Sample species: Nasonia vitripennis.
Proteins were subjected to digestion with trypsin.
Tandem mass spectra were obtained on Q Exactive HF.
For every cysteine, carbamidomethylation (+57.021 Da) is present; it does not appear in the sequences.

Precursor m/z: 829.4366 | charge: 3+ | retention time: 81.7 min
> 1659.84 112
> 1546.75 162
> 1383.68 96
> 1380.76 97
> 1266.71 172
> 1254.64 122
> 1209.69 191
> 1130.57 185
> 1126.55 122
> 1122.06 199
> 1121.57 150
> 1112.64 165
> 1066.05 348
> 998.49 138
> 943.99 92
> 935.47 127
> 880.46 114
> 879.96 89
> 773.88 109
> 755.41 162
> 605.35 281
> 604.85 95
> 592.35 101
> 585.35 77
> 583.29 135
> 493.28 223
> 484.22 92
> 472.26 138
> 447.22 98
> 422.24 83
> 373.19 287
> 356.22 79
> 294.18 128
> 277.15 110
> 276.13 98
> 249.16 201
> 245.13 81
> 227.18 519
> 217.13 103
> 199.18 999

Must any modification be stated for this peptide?
Nope.

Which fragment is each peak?
m/z 294.18: y2
m/z 422.24: y3
m/z 493.28: y4
m/z 592.35: y5
m/z 755.41: y6
m/z 998.49: y8
m/z 1126.55: y9
m/z 1254.64: y10
m/z 1383.68: y11
m/z 1546.75: y12
m/z 773.88: y12(2+)
m/z 1659.84: y13
m/z 879.96: y14(2+)
m/z 943.99: y15(2+)
m/z 1066.05: y17(2+)
m/z 1130.57: y18(2+)
m/z 227.18: b2
m/z 356.22: b3
m/z 277.15: y2-NH3
m/z 935.47: y15-NH3(2+)
m/z 1121.57: y18-H2O(2+)
m/z 1122.06: y18-NH3(2+)
m/z 199.18: a2
m/z 217.13: internal PF-CO
m/z 245.13: internal PF
m/z 276.13: internal FQ
m/z 373.19: internal PFQ
m/z 472.26: internal PFQV
m/z 880.46: y14(2+)+i

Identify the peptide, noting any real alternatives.
LIEPFQVLYEKQNEYVAQFK (99%)

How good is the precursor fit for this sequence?
-0.5 ppm, based on a calculated m/z of 829.4370.